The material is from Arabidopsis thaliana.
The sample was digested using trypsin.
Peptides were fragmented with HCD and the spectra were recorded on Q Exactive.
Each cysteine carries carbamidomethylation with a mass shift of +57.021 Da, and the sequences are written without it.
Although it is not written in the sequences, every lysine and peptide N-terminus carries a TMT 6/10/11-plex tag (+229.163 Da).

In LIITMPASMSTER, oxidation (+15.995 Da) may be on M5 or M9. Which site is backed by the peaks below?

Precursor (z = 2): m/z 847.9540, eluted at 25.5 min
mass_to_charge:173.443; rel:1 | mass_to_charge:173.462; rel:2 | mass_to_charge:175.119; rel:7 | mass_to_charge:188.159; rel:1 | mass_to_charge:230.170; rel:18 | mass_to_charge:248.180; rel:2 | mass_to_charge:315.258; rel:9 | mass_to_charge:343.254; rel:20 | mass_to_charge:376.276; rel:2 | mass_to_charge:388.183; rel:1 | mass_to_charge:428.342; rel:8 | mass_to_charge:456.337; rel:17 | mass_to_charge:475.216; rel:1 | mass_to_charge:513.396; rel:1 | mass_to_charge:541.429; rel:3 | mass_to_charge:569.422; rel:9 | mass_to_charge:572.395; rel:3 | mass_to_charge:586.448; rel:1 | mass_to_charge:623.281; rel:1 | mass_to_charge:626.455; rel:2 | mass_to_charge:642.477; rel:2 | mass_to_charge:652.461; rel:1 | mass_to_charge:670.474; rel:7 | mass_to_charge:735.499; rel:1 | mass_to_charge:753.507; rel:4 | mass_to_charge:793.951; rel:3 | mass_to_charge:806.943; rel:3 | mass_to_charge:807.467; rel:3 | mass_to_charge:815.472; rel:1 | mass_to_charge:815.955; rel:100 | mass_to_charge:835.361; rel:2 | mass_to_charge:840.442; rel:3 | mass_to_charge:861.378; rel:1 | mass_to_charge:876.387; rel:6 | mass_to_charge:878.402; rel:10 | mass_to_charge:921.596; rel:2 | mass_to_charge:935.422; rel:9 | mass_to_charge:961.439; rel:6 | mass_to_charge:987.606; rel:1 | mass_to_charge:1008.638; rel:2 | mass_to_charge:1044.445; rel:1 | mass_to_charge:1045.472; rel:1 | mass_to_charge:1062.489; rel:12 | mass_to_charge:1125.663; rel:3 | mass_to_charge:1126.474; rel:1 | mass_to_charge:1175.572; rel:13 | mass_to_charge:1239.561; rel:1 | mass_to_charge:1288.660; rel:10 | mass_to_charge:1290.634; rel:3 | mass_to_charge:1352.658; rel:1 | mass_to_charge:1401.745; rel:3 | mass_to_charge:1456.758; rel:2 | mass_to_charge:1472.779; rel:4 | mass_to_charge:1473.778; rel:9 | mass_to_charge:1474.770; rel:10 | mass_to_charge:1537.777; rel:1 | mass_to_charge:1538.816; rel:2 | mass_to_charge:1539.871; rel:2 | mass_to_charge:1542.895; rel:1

The ions y5 at 623.281 and y8 at 878.402 fit M5 and not M9. So it is M5: LIITM[+15.9949]PASMSTER.

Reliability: near certain, 99%
Marked peaks:
175.119 y1
623.281 y5
878.402 y8
1239.561 y11
1352.658 y12
343.254 b1
456.337 b2
569.422 b3
670.474 b4
388.183 y3-17
475.216 y4-17
861.378 y8-17
961.439 y9-64
1062.489 y10-64
1175.572 y11-64
1288.660 y12-64
652.461 b4-18
753.507 b5-64
921.596 b7-64
315.258 a1
428.342 a2
541.429 a3
642.477 a4
815.955 prec-64^2
230.170 cleaved tag